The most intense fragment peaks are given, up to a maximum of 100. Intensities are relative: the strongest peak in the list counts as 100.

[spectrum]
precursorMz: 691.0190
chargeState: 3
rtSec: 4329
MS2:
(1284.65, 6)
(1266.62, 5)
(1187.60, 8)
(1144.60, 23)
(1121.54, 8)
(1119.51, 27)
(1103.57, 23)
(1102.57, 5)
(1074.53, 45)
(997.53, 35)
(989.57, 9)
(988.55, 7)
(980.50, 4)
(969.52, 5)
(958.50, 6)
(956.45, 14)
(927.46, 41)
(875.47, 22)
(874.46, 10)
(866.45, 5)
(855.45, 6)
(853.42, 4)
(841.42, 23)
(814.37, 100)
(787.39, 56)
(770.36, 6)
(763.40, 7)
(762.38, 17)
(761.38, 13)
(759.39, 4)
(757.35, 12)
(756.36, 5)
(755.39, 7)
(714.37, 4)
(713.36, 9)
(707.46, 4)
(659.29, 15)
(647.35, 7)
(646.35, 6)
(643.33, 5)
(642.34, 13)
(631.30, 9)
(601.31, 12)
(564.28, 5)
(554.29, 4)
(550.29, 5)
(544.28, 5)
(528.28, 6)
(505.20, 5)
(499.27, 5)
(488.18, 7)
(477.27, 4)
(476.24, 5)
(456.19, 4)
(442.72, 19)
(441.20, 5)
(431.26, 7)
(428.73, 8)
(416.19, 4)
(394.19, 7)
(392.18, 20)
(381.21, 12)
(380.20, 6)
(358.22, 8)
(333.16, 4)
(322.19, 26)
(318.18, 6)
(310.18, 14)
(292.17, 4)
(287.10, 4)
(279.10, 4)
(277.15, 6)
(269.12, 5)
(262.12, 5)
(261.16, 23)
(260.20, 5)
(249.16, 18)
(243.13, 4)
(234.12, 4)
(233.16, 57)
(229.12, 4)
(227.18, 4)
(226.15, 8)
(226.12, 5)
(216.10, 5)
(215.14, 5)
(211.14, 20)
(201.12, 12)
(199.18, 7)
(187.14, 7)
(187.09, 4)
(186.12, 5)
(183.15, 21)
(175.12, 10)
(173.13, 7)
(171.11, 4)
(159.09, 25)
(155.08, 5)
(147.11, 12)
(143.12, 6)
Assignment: KPGNFGWPLFIGDNFAYK - near certain, 99%
Intensity explained: 52%
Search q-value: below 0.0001
Measured neutral mass: 2070.035 Da
Order not shown by the fragments: K1-P2, G3-F5, D13-N14
Fragment assignments: y7 at 814.37, b7 at 787.39, y9 at 1074.53, y8 at 927.46, b9 at 997.53, Imm-W at 159.09, b10 at 1144.60, int PL-CO at 183.15, int PL at 211.14, b8 2+ at 442.72, int PGNFGW at 659.29, y2 at 310.18, y6 at 757.35, y1 at 147.11, y3 at 381.21, b6 at 601.31, int PLF at 358.22, b2 at 226.15, y10 at 1187.60, y13-H2O 2+ at 755.39, b7 2+ at 394.19, int LFIG at 431.26, y4 at 528.28, int FIG at 318.18, y11 at 1284.65, b7-NH3 at 770.36, int IG-CO at 143.12, b4-NH3 at 380.20, int PG at 155.08, b9 2+ at 499.27, int NF at 262.12, b5 at 544.28, int PGN at 269.12, b10-NH3 2+ at 564.28, a7 at 759.39, int NFA at 333.16, int NF-CO at 234.12, int PGNF at 416.19, int IG at 171.11, b9-NH3 at 980.50, int GDN at 287.10, y2-H2O at 292.17
Further peaks fit a co-eluting peptide: FLYDGAYLDFR/2 at m/z 690.34, with y1 at 175.12, b2 at 261.16, y2 at 322.19, y4 at 550.29, y5 at 713.36, y7 at 841.42, y8 at 956.45, y9 at 1119.51

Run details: Derived from Maribacter sp. MAR_2009_72. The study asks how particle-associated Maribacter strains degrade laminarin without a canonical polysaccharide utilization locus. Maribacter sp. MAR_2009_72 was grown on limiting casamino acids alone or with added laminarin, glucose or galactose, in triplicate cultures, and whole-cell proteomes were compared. Experimental condition: strain: MAR_2009_72 (DSM 29384); material: cells; medium: HaHa_100V with 0.3 g/L casamino acids; treatment: galactose; dose: 2 g/L; time: harvest at OD600 0.25. Digestion protease: trypsin. Instrument used: Q Exactive HF. Fragmentation used: HCD.